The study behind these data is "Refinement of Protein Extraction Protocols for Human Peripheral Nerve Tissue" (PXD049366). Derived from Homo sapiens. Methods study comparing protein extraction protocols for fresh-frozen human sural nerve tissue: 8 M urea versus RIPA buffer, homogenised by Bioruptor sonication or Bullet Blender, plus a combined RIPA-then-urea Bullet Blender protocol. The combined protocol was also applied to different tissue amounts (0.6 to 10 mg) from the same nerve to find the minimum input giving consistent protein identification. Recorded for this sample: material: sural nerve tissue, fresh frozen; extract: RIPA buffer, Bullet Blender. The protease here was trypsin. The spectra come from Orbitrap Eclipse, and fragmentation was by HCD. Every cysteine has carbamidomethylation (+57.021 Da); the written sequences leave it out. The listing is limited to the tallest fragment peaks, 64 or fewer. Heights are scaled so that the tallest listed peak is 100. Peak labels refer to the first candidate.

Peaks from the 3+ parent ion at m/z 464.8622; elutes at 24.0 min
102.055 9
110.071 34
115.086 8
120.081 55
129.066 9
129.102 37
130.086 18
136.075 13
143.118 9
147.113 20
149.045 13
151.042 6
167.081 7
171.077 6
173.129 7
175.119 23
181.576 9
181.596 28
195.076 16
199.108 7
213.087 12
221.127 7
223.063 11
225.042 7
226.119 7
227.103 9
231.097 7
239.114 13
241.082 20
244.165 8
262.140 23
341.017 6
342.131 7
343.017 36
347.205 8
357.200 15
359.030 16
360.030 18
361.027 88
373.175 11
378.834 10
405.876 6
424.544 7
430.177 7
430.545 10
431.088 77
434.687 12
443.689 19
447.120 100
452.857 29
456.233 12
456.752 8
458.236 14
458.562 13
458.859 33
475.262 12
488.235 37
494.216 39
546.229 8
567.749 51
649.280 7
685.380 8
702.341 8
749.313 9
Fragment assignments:
- 147.11: y(1) +K
- 262.14: y(2) +D
- 488.24: y(4) +PE
- 749.31: y(6) +TC
- 443.69: y(7)^2 +H
- 494.22: y(8)^2 +T
- 567.75: y(9)^2 +F
- 378.83: y(9)^3
- 129.10: y(1)-18
- 130.09: y(1)-17
- 373.18: y(3)-18
- 434.69: y(7)-18^2
- 241.08: b(2)-18
- 102.06: a(1)
- 231.10: a(2)
- 458.86: parent-18^3
- 342.13: int. PED
- 110.07: immonium H
- 120.08: immonium F
Peptide matches:
* EEFTHTCPEDK (confidence 99%)
Precursor mass error: -1.1 ppm
Cleavages seen: 7 of 10
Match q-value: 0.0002
Protein: Chloride intracellular channel protein 2 (CLIC2, O15247)
Residues: 223-233
Protein's organism: Homo sapiens
Stretches of unproven order: T6-C7, P8-E9